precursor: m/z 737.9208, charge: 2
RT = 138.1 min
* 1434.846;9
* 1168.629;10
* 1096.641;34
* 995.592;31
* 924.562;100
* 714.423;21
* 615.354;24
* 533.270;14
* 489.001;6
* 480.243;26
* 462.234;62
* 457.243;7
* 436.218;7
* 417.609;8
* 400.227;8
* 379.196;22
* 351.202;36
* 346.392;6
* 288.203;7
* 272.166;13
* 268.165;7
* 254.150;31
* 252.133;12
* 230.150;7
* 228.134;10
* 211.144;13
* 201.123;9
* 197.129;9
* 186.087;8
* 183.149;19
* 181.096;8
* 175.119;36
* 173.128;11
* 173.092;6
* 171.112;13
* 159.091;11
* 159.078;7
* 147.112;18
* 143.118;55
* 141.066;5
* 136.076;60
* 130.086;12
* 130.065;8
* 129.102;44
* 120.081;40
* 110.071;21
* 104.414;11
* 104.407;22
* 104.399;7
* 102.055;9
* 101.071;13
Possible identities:
- [Gln->pyro-Glu]-QPAVTAPIVGASKPR - high
Monoisotopic mass: 1473.8304 Da; Mass error: -2.2 ppm; Backbone bonds with an ion: 6 of 14; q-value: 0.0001; Protein: Oxidoreductase, aldo/keto reductase family protein (L490_2923, A0ABR4RB61); Position in protein: 278-292; Precursor neutral mass: 1473.827 Da; Order not fixed by the main ion series: Q1-V4, P7-I8, G10-P14
What each peak is:
175.119,y1
615.354,y6
714.423,y7
924.562,y9
995.592,y10
1096.641,y11
379.196,b4
480.243,b5
462.234,b5-H2O
533.270,b6-H2O
181.096,a2
252.133,a3
351.202,a4
228.134,int(VGA)
268.165,int(PAV)
101.071,imm. Q

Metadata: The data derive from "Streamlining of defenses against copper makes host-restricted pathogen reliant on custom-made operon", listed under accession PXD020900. The analysed material came from Bordetella bronchiseptica. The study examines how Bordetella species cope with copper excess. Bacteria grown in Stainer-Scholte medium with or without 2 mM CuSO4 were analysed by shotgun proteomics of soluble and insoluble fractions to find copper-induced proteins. Conditions of this sample: material: cells; medium: Stainer-Scholte medium. The digesting enzyme was trypsin. The peptides were measured on Q Exactive.